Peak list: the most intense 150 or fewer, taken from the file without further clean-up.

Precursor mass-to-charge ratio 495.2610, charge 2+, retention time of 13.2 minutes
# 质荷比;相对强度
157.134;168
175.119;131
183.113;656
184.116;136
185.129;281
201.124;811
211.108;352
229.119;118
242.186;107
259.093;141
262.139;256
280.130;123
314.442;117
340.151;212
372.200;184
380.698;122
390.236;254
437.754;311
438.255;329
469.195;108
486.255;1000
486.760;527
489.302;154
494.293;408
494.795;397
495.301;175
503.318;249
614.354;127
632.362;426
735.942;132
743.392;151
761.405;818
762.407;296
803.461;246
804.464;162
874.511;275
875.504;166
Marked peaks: 201.124 -> a2, 211.108 -> b2-H2O, 229.119 -> b2, 242.186 -> internal LK, 259.093 -> internal EE, 262.139 -> y2, 340.151 -> b3-H2O, 372.200 -> y6-H2O^2, 390.236 -> y3, 469.195 -> b4-H2O, 486.255 -> p-H2O^2, 486.760 -> p-H2O^2 isotope, 503.318 -> y4, 614.354 -> y5-H2O, 632.362 -> y5, 743.392 -> y6-H2O, 761.405 -> y6, 762.407 -> y6 isotope
Top candidate: EVEELKDK
Probability: 99%
Formula: C42H72N10O17 | Share of listed intensity explained: 58% | Cleavages seen: 5 of 7 | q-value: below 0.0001 | Protein match: Chorismate synthase (aroC, O66493) | Taxon: Aquifex aeolicus | Measured neutral mass: 988.507 Da | Residues whose order the peaks leave open: E1-V2, D7-K8

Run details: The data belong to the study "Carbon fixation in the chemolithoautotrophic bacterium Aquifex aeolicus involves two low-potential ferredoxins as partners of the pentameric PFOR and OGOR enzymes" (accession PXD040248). The sample was taken from Aquifex aeolicus. The sample: strain: VF5; material: cells; medium: SME mineral medium with thiosulfate under H2/CO2; time: late exponential phase; extract: total protein extract (5% SDS), S-Trap digestion. For digestion, trypsin was used. Mass spectrometer Q Exactive, fragmentation HCD.